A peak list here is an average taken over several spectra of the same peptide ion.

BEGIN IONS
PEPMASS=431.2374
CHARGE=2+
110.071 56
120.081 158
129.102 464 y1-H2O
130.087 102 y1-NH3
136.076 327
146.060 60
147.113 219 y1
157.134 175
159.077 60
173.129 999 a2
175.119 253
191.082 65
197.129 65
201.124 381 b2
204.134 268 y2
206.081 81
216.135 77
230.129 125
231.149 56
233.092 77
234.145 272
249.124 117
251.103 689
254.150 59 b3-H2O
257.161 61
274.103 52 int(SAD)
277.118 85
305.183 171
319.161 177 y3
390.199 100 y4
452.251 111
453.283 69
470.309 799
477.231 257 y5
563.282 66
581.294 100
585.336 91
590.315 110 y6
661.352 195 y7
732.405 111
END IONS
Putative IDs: {"SLALSADGK": "high, 99%"}
Modifications: none; Molecular formula: C36H64N10O14; Matched intensity: 44%; Cleavages seen: 7 of 8; Protein: Uncharacterized protein YncE (yncE, P76116); Protein positions: 318-326; Order taken from the database: S1-L2

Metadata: The sample derives from Escherichia coli. Fragmentation: HCD.